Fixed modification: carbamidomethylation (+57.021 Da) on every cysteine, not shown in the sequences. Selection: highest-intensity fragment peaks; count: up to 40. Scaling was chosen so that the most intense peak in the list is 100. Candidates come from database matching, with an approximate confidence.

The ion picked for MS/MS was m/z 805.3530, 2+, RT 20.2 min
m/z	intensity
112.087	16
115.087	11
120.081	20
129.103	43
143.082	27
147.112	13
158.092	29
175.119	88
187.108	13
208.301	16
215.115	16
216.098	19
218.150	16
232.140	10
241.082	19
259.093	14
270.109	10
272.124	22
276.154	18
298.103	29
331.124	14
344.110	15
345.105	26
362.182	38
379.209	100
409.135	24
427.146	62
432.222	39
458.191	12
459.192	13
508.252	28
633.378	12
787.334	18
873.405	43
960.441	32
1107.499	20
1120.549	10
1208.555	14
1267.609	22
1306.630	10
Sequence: SQDATFSPGSEQAER (confident)
PTMs: none
Elemental formula: C65H100N20O28
Theoretical neutral mass: 1608.7016 Da
Mass error: -6.3 ppm
Explained intensity: 31%
Cleavages seen: 7 of 14
Taxon: Felis catus
Neutral mass: 1608.691 Da
Residues the ladder does not order: S1-Q2, P8-E14
Peaks accounted for:
| m/z | ion |
|---|---|
| 112.087 | R-17 immonium |
| 120.081 | F immonium |
| 158.092 | y1-17 |
| 175.119 | y1 |
| 216.098 | b2 |
| 331.124 | b3 |
| 458.191 | int(EQAE) |
| 873.405 | y8 |
| 960.441 | y9 |
| 1107.499 | y10 |
| 1208.555 | y11 |

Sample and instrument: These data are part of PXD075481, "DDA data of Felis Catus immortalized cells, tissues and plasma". The sample was sourced from Felis catus. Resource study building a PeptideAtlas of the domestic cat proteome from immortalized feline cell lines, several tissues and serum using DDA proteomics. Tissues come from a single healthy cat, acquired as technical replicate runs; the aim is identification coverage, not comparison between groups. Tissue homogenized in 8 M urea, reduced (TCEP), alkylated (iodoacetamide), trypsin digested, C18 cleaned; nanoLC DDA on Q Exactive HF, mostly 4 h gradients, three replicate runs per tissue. Experimental condition: material: brain tissue; health: healthy. Proteolytic enzyme: trypsin. MS/MS on Q Exactive HF, fragmentation by HCD.